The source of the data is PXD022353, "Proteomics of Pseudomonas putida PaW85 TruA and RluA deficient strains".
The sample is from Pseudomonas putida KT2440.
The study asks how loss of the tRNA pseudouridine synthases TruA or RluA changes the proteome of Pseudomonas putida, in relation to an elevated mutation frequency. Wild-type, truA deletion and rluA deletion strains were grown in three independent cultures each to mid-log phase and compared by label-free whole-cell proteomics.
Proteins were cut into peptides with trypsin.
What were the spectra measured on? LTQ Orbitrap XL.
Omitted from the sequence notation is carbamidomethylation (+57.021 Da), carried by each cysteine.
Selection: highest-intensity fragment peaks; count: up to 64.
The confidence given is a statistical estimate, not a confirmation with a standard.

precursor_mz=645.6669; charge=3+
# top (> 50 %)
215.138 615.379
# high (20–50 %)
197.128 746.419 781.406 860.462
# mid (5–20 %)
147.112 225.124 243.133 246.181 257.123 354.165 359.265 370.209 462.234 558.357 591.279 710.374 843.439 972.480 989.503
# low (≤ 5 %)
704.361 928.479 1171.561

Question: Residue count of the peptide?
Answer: Peptide length = 17 residues.

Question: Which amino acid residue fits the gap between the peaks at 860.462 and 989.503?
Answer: They sit 129.041 apart, and that matches glutamate (E) (residue mass 129.043).

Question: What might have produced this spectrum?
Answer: EIELKDAFENMGAQLVK
Est. probability: 0.99

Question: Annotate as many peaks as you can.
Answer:
147.112 → y1
246.181 → y2
359.265 → y3
558.357 → y5
615.379 → y6
746.419 → y7
860.462 → y8
989.503 → y9
243.133 → b2
843.439 → y8-NH3
972.480 → y9-NH3
225.124 → b2-H2O
354.165 → b3-H2O
710.374 → b6-H2O
781.406 → b7-H2O
928.479 → b8-H2O
1171.561 → b10-H2O
215.138 → a2
257.123 → int(GAQ)
370.209 → int(GAQL)
462.234 → int(KDAF)

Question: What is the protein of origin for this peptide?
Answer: Chaperonin GroEL (groEL, Q88N55), residues 59 to 75.

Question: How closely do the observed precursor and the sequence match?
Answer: A theoretical m/z of 645.6679 puts the error at -1.6 ppm.

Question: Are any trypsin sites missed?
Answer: Yes, 1: after K5.

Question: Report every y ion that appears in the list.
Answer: y1, y2, y3, y5, y6, y7, y8 and y9.